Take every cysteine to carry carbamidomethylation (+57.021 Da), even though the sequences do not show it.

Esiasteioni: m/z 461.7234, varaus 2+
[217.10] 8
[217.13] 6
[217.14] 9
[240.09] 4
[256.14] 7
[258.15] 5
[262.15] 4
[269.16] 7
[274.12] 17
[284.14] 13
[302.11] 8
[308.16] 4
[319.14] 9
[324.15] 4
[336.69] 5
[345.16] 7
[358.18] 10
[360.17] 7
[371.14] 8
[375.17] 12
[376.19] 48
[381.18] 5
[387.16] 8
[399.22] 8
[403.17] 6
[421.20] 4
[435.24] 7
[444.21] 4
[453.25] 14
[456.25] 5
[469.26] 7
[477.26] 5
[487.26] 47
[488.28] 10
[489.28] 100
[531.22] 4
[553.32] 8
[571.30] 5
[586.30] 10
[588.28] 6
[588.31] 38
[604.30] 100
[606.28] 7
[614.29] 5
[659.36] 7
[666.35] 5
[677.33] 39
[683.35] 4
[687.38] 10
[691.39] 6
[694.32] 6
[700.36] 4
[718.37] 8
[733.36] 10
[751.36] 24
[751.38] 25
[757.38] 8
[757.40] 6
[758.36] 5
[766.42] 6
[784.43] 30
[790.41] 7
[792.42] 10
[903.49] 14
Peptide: GNFDINSR
Confidence: almost certain
Mods: none
Chemical formula: C38H59N13O14
Calculated mass: 921.4304 Da
Explained intensity: 38%
Cleavages seen: 5 of 7
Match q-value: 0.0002
Protein: LPS-assembly protein LptD (lptD, Q57E55)
Protein positions: 317-324
Taxon: Brucella abortus
Annotated peaks:
[217.10] 8 none
[217.13] 6 none
[217.14] 9 none
[240.09] 4 none
[256.14] 7 none
[258.15] 5 none
[262.15] 4 y2
[269.16] 7 none
[274.12] 17 none
[284.14] 13 none
[302.11] 8 b3-NH3
[308.16] 4 none
[319.14] 9 b3
[324.15] 4 none
[336.69] 5 none
[345.16] 7 none
[358.18] 10 y3-H2O
[360.17] 7 none
[371.14] 8 none
[375.17] 12 none
[376.19] 48 y3
[381.18] 5 none
[387.16] 8 none
[399.22] 8 none
[403.17] 6 none
[421.20] 4 none
[435.24] 7 none
[444.21] 4 none
[453.25] 14 none
[456.25] 5 none
[469.26] 7 none
[477.26] 5 none
[487.26] 47 none
[488.28] 10 none
[489.28] 100 y4
[531.22] 4 none
[553.32] 8 none
[571.30] 5 none
[586.30] 10 y5-H2O
[588.28] 6 none
[588.31] 38 none
[604.30] 100 y5
[606.28] 7 none
[614.29] 5 none
[659.36] 7 none
[666.35] 5 none
[677.33] 39 none
[683.35] 4 none
[687.38] 10 none
[691.39] 6 none
[694.32] 6 none
[700.36] 4 none
[718.37] 8 none
[733.36] 10 y6-H2O
[751.36] 24 none
[751.38] 25 y6
[757.38] 8 none
[757.40] 6 none
[758.36] 5 none
[766.42] 6 none
[784.43] 30 none
[790.41] 7 none
[792.42] 10 none
[903.49] 14 none

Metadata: Biological source: Brucella abortus. Recorded for this sample: material: cell lysate; extract: Strep-tag affinity pull-down of MpcA (MagStrep XT beads). Enzymatic digestion was performed using trypsin. The instrument used was timsTOF Pro.